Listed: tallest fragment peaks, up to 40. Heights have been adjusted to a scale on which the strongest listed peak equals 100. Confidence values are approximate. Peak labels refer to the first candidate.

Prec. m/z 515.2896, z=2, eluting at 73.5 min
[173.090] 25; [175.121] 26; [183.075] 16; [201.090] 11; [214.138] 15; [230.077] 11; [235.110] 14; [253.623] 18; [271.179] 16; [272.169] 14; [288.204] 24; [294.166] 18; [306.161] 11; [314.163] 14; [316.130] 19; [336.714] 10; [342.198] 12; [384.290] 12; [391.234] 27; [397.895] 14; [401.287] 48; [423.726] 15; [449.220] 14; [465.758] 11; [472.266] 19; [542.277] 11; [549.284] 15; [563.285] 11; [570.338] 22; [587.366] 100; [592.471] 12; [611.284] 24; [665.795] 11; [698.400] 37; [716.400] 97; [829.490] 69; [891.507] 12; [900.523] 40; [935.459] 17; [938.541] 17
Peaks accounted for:
175.121: y1 +R
288.204: y2 +L
401.287: y3 +L
587.366: y4 +W
716.400: y5 +E
829.490: y6 +L
900.523: y7 +A
201.090: b2 +EA
271.179: y2-17
570.338: y4-17
698.400: y5-18
183.075: b2-18
611.284: b5-18
173.090: a2
316.130: int(EW)
Call: EALEWLLR, 99%
Calculated monoisotopic mass: 1028.5655 Da
Bonds covered: 7 of 7
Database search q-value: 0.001
Protein: Xaa-Pro aminopeptidase 1 (Xpnpep1, O54975)
Location: 607-614
Measured neutral mass: 1028.565 Da
Peptide ends: one end was not made by the enzyme

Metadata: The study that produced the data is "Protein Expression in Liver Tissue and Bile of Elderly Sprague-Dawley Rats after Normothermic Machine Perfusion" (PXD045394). The sample was obtained from Rattus norvegicus. Cleaved with trypsin. MS/MS acquired on impact II.